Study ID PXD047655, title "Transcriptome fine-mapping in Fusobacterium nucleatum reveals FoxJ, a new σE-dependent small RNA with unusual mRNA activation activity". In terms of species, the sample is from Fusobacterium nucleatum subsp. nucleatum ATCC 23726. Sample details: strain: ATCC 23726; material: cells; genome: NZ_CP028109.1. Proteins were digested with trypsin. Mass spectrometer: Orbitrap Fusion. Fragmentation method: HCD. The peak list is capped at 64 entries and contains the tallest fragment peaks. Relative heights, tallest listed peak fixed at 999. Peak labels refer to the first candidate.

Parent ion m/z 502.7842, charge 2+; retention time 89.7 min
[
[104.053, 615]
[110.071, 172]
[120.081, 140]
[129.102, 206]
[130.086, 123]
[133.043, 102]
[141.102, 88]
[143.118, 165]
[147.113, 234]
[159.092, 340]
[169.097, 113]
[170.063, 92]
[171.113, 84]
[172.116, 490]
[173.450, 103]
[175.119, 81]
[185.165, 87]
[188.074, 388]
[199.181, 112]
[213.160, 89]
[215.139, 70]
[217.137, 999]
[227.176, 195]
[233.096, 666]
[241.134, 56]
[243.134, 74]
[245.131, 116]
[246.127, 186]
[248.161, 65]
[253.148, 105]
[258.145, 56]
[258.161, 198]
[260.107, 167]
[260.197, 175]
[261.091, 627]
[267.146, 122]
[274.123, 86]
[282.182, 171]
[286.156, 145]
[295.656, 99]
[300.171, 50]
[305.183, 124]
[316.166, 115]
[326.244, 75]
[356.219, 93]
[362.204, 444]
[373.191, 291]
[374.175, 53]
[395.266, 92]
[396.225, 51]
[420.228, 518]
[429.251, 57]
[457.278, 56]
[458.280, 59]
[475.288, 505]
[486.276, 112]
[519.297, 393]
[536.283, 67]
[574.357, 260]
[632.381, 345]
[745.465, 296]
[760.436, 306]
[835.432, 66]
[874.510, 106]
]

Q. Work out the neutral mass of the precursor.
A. Computed: 1003.554 Da. Method: (m/z − 1.00728) × 2.

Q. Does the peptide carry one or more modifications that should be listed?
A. No modification to report.

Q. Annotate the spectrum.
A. 147.113 -> y(1), 248.161 -> y(2), 305.183 -> y(3), 362.204 -> y(4), 475.288 -> y(5), 574.357 -> y(6), 760.436 -> y(7), 245.131 -> b(2), 129.102 -> y(1)-H2O, 130.086 -> y(1)-NH3, 457.278 -> y(5)-H2O, 217.137 -> a(2), 104.053 -> imm. M, 159.092 -> imm. W

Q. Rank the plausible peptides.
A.
1. MIWVIGGTK (confidence 99%)
Another precursor seems to contribute: MEILVC[Carbamidomethyl]IK (2+), giving 260.197 -> y(2), 261.091 -> b(2), 374.175 -> b(3), 420.228 -> y(3), 519.297 -> y(4), 632.381 -> y(5), 745.465 -> y(6), 874.510 -> y(7)